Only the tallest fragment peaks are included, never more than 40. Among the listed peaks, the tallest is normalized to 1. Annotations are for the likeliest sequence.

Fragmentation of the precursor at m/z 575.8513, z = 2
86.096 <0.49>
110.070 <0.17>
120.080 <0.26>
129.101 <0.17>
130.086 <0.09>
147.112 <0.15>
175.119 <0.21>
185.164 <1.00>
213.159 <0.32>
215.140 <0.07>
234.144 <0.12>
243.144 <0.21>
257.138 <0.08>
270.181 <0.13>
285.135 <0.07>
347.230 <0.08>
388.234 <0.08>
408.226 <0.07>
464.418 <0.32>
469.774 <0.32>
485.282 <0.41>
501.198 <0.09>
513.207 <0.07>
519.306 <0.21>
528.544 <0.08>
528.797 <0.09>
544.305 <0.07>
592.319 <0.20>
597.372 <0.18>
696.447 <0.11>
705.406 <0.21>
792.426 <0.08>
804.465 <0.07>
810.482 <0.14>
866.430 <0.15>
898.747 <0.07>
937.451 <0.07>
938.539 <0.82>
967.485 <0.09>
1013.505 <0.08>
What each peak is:
147.112 → y1 +K
234.144 → y2 +S
347.230 → y3 +I
597.372 → y5 +HL
810.482 → y7 +NV
938.539 → y9 +GA
469.774 → y9^2
519.306 → y10^2 +V
213.159 → b2 +LV
270.181 → b3 +G
804.465 → b8
129.101 → y1-H2O
130.086 → y1-NH3
185.164 → a2
86.096 → Imm-L/I
110.070 → Imm-H
Ranking: {"LVGANVHLISK": "near certain"}
Calculated monoisotopic mass: 1149.6870 Da | Error: +0.9 ppm | Share of listed intensity explained: 58% | Neutral mass: 1149.688 Da

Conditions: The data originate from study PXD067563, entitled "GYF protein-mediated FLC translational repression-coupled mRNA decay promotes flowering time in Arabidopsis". Sample species: Arabidopsis thaliana. Sample details: material: seedlings; time: 1 week old; genotype: gyf-1 complemented with pGYF1-GYF1-GFP; treatment: GFP-Trap pull-down; extract: GFP-Trap immunoprecipitate, on-bead digest. Proteins were proteolysed with trypsin. Acquired on Orbitrap Eclipse with HCD.